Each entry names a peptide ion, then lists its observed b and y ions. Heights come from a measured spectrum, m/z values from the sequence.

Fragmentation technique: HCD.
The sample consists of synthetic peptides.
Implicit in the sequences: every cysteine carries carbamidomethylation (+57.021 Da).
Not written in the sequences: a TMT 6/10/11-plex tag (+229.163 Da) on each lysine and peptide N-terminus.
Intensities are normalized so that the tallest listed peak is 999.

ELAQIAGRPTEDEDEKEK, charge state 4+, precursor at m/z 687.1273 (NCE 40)
(359.21 609) "b1"|(376.28 569) "y1"|(431.79 220) "y3^2+"|(472.30 420) "b2"|(496.31 639) "y4^2+"|(505.32 170) "y2"|(534.82 240) "b8^2+"|(543.33 639) "b3"|(553.83 170) "y5^2+"|(618.35 380) "y6^2+"
(671.39 999) "b4"|(675.86 140) "y7^2+"|(698.39 60) "b11^2+"|(740.38 100) "y8^2+"|(755.91 390) "b12^2+"|(784.48 360) "b5"|(790.91 110) "y9^2+"|(796.43 130) "y17^3+"|(839.43 689) "y10^2+"|(855.51 210) "b6"
(877.94 310) "b14^2+"|(912.54 160) "b7"|(942.46 90) "b15^2+"|(1194.14 80) "y17^2+"

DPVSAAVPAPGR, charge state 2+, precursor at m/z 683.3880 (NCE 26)
(175.12 80) "y1"|(329.19 80) "y3"|(345.20 969) "b1"|(442.25 20) "b2"|(497.28 250) "y5"|(511.29 20) "y11^2+"|(541.32 90) "b3"|(596.35 40) "y6"|(628.35 40) "b4"|(667.39 70) "y7"
(699.39 50) "b5"|(738.43 50) "y8"|(770.42 180) "b6"|(825.46 120) "y9"|(869.49 390) "b7"|(924.53 20) "y10"|(1021.58 999) "y11"|(1037.58 110) "b9"|(1191.66 40) "b11"

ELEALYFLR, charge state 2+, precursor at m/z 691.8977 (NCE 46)
(175.12 629) "y1"|(288.20 70) "y2"|(359.21 420) "b1"|(435.27 60) "y3"|(472.30 200) "b2"|(598.33 70) "y4"|(601.34 819) "b3"|(672.38 999) "b4"|(711.42 30) "y5"|(782.46 130) "y6"
(785.46 450) "b5"|(911.50 40) "y7"|(948.52 80) "b6"|(1024.58 80) "y8"

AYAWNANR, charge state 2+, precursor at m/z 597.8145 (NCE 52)
(175.12 909) "y1"|(289.16 90) "y2"|(301.21 999) "b1"|(360.20 100) "y3"|(464.27 969) "b2"|(474.24 70) "y4"|(535.31 839) "b3"|(660.32 20) "y5"|(721.39 90) "b4"|(731.36 50) "y6"
(835.43 40) "b5"